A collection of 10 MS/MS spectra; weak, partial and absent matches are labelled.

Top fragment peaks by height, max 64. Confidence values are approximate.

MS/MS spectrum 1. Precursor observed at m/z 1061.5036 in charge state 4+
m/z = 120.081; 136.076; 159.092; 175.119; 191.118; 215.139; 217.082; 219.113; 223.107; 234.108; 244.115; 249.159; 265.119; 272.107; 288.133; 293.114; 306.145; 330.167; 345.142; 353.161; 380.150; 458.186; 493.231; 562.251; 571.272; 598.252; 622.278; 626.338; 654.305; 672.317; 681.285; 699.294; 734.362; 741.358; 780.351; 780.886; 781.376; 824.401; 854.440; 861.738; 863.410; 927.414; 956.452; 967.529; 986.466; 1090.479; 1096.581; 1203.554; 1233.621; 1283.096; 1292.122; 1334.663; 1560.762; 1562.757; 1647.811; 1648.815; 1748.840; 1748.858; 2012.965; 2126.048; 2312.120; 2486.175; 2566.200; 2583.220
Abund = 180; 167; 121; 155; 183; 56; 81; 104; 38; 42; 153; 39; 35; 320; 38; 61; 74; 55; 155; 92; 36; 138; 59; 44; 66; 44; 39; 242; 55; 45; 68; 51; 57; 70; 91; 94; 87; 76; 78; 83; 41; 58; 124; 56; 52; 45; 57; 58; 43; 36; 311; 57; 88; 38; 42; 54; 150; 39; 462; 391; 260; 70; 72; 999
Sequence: AFSYETVEYITDQLPC[+71.0371]WLTYTSPETHEIIDSNLHR - 0.90
Taxon: Bacillus subtilis
Measured neutral mass: 4241.985 Da
Peaks accounted for:
120.081  immonium F
136.076  immonium Y
159.092  immonium W
175.119  y1
191.118  a2
215.139  internal IT
217.082  internal TD
219.113  b2
265.119  internal TY
272.107  internal PC[+71.0371]
288.133  b3-H2O
293.114  internal YE
306.145  b3
330.167  internal ETV
345.142  internal TDQ
458.186  internal PC[+71.0371]W
493.231  internal YETV
571.272  internal LPC[+71.0371]W
598.252  b5
626.338  y5
672.317  internal PC[+71.0371]WLT
681.285  b6-H2O
699.294  b6
741.358  y6
780.351  b7-H2O
780.886  y13^2
824.401  y14^2
854.440  y7
861.738  y21^3
927.414  b8
956.452  y16^2
967.529  y8
1090.479  b9
1096.581  y9
1203.554  b10
1233.621  y10
1283.096  y21-H2O^2
1292.122  y21^2
1334.663  y11
1560.762  y13
1647.811  y14
1648.815  y14 13C
1748.858  y15
2012.965  y17
2126.048  y18
2312.120  y19
2486.175  y20
2566.200  y21-NH3
2583.220  y21

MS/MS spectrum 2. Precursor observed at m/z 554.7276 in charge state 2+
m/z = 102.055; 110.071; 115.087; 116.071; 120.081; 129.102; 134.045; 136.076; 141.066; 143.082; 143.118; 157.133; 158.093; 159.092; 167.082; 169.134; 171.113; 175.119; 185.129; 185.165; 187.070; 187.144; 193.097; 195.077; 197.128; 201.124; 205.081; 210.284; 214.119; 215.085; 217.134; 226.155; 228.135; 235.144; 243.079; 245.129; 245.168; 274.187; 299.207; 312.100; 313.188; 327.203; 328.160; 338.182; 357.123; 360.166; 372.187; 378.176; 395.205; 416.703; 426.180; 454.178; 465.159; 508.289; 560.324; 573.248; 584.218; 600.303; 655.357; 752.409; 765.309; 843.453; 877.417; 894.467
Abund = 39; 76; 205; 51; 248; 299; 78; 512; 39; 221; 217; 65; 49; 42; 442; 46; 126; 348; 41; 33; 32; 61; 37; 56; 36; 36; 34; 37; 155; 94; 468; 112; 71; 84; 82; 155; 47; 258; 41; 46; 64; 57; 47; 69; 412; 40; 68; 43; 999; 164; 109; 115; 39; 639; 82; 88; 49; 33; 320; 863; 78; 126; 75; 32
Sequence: no reliable match
Measured neutral mass: 1107.441 Da

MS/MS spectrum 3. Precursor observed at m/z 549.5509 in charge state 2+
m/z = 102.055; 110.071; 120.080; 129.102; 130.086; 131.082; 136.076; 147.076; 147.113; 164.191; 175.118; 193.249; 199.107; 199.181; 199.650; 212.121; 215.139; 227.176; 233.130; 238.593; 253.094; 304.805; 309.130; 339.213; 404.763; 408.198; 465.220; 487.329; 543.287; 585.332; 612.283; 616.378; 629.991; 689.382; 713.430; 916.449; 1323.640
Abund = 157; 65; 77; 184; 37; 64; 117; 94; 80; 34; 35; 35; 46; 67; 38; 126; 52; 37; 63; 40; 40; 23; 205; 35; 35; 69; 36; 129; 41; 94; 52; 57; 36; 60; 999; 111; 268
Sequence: no confident match
Measured neutral mass: 1097.087 Da

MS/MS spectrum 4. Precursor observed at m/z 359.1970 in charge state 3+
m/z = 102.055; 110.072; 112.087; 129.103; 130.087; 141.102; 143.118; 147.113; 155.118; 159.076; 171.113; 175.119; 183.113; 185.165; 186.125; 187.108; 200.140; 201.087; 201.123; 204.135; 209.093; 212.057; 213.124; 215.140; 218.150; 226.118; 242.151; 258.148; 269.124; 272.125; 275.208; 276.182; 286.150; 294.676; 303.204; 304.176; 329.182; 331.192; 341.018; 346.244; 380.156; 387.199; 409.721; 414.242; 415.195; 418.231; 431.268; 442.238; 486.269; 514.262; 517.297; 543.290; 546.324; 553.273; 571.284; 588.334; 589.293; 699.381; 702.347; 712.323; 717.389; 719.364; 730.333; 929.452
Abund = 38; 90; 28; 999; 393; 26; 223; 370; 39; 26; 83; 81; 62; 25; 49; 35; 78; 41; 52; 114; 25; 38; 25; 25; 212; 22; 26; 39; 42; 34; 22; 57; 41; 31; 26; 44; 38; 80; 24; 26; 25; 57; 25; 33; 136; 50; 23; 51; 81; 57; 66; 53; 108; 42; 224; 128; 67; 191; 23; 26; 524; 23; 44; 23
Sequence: KEVSREEAK - 0.60
Measured neutral mass: 1074.569 Da
Peaks accounted for:
102.055  immonium E
112.087  immonium R-NH3
129.103  y1-H2O
130.087  y1-NH3
147.113  y1
200.140  y2-H2O
201.123  y2-NH3
218.150  y2
258.148  b2
329.182  y3-H2O
409.721  y7^2
415.195  internal REE
702.347  y6-NH3
719.364  y6
929.452  b8

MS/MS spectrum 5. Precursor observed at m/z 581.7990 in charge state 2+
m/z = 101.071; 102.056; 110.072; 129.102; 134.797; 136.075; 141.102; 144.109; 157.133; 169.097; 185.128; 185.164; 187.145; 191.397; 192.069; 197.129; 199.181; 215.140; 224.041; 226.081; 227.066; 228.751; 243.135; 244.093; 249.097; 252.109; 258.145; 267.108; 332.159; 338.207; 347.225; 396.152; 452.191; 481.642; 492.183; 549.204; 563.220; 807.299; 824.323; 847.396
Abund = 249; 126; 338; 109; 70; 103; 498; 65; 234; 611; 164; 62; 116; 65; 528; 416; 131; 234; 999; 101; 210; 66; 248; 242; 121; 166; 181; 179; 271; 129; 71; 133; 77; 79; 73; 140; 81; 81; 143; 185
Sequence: unassigned
Measured neutral mass: 1161.583 Da

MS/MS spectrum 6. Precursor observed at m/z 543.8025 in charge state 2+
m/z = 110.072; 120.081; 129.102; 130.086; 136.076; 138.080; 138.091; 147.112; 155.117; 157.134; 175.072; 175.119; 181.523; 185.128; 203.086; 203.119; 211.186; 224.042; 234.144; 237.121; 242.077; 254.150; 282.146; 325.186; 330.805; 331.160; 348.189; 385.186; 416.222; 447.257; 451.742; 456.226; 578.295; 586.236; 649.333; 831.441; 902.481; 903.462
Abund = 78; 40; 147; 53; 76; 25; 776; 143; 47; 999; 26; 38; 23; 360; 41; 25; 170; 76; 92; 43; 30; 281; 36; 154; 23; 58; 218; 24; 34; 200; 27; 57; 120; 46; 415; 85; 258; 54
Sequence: not identified
Measured neutral mass: 1085.590 Da

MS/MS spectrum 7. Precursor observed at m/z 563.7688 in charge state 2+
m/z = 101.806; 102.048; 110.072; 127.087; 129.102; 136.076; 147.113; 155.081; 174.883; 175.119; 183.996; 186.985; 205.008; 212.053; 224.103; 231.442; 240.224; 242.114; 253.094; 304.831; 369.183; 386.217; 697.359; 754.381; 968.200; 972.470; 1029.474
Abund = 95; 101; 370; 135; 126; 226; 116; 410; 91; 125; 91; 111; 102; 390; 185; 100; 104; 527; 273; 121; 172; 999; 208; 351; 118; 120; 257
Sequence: not identified
Measured neutral mass: 1125.523 Da

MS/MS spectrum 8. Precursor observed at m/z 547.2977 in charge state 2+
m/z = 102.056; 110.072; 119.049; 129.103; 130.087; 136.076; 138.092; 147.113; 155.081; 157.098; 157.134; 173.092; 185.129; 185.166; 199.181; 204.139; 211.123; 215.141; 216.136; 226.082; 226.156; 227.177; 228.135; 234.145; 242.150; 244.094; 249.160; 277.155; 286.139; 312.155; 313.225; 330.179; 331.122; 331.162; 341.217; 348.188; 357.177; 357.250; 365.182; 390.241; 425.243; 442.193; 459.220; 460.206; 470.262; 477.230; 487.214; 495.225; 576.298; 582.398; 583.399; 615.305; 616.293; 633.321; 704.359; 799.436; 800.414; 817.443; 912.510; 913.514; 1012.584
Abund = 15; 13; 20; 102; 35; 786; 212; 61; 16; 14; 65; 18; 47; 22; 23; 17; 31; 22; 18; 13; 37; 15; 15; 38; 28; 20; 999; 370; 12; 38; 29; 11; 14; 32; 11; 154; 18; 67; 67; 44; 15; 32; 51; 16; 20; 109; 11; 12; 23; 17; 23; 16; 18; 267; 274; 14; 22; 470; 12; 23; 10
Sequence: no peptide assigned
Measured neutral mass: 1092.581 Da

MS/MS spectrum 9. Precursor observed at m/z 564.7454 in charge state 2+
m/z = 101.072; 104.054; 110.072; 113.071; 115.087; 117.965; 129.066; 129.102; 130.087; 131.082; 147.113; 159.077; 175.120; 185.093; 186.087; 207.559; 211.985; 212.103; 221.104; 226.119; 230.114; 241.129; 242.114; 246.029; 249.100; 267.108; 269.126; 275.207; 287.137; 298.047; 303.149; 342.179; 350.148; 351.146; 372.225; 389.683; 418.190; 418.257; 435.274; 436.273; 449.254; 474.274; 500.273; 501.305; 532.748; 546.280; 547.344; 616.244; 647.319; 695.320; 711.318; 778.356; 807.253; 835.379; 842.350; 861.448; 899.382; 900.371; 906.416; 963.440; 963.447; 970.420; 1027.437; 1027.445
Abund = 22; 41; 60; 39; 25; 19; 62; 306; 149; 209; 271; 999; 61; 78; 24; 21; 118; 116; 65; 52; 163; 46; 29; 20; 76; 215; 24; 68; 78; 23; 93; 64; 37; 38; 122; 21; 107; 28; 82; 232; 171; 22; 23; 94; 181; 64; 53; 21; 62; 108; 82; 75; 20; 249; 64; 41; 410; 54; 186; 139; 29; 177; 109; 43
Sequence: TGAGMM[+15.9949]DC[+71.0371]KK - 0.75; or TGAGM[+15.9949]MDC[+71.0371]KK - 0.15
Taxon: Bacillus subtilis
Measured neutral mass: 1127.476 Da
Peaks accounted for under the best match:
101.072  internal GA-CO
104.054  immonium M
129.066  internal GA
129.102  y1-H2O
130.087  y1-NH3
131.082  a2
147.113  y1
159.077  b2
186.087  internal GAG
212.103  b3-H2O
230.114  b3
269.126  b4-H2O
275.207  y2
287.137  b4
303.149  internal C[+71.0371]K
449.254  y3
532.748  prec-CH4SO^2
616.244  b7-CH4SO
647.319  y5-CH4SO
711.318  y5
778.356  y6-CH4SO
835.379  y7-CH4SO
842.350  y6
899.382  y7
906.416  y8-CH4SO
963.440  y9-CH4SO
970.420  y8
1027.437  y9

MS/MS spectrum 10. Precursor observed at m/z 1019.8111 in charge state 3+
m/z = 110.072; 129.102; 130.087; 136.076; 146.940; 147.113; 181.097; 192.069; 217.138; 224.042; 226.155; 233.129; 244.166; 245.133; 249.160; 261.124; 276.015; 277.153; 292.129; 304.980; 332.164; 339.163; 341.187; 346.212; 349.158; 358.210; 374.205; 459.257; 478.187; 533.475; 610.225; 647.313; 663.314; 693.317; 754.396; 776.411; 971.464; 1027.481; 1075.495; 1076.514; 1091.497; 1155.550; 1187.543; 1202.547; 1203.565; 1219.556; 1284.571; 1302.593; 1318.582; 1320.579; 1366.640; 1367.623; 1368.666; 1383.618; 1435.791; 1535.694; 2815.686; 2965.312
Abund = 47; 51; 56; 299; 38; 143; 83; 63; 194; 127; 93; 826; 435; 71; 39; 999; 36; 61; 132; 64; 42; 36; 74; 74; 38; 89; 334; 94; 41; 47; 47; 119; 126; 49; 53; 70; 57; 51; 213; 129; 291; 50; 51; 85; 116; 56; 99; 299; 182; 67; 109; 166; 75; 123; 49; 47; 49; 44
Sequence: M[Oxidation]LATAIHMMQGTPYIYQGEELGM[Oxidation]TNPK - 0.85
Mods: oxidation on M1 and oxidation on M23
Precursor mass error: -0.0 ppm
Taxon: Bacillus subtilis
Measured neutral mass: 3056.411 Da
Peaks accounted for:
110.072  immonium H
129.102  y1-H2O
130.087  y1-NH3
136.076  immonium Y
147.113  y1
226.155  y2-H2O
233.129  a2
244.166  y2
249.160  internal YI-CO
261.124  b2
277.153  internal YI
292.129  internal YQ
332.164  b3
341.187  y3-NH3
358.210  y3
374.205  internal PYI
459.257  y4
663.314  y6
754.396  b7
776.411  y7
1091.497  y10
1202.547  y11-NH3
1219.556  y11
1284.571  b12-H2O
1302.593  b12

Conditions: Organism: Bacillus subtilis subsp. subtilis str. 168. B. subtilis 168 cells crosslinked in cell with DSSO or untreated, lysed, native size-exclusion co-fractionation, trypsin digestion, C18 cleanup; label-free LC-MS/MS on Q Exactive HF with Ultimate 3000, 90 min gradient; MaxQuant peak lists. Protease: trypsin.